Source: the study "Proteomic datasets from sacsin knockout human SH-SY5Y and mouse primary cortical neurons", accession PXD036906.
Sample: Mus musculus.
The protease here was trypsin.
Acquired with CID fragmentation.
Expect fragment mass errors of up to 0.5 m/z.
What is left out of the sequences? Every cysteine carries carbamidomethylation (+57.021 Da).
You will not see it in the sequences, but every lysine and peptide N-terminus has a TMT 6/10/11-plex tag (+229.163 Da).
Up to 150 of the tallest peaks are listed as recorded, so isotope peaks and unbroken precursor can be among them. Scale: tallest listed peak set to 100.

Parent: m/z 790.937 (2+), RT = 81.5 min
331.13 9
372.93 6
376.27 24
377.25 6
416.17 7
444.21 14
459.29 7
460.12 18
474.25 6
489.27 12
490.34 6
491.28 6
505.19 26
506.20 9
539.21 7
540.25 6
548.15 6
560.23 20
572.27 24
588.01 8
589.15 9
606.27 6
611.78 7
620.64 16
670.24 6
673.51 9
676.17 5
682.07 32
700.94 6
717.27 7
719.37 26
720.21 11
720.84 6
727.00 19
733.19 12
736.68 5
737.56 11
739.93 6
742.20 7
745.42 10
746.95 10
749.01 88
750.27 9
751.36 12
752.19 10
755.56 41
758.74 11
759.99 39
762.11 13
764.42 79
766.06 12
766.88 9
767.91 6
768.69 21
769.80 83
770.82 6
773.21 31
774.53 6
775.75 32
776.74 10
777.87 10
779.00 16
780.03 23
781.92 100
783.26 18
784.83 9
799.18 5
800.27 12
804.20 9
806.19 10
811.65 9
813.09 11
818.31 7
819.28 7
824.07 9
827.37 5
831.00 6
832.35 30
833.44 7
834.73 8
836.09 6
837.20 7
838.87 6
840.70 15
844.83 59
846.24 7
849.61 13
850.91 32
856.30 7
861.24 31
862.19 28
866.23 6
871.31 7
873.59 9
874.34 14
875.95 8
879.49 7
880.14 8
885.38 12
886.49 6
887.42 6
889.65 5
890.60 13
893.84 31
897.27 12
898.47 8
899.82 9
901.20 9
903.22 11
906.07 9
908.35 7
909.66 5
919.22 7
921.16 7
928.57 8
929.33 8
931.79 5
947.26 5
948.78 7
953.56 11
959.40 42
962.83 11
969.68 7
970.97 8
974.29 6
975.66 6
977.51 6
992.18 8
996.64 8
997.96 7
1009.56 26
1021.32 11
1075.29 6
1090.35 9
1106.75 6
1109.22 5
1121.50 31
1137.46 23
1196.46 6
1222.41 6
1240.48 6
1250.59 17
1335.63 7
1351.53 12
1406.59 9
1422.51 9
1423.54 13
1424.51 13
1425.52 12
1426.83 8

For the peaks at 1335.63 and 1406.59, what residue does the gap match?
Taking the difference yields 70.96, in agreement with alanine (A), residue mass 71.04.

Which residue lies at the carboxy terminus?
Arginine (R).

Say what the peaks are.
460.12 is y4; 589.15 is y5; 749.01 is y6; 1009.56 is y8; 505.19 is y8(2+); 1137.46 is y9; 1250.59 is y10; 331.13 is b1; 444.21 is b2; 572.27 is b3; 719.37 is b4; 832.35 is b5; 1121.50 is b7; 1222.41 is b8; 1335.63 is b9; 1406.59 is b10; 416.17 is a2; 781.92 is precursor-H2O(2+); 720.21 is b4 iso1; 833.44 is b5 iso1

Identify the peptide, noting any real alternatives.
TLQFICETLAR (99%)

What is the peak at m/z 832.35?
Assignment for m/z 832.35: b5, i.e. the first 5 residues (TLQFI), charge 1+.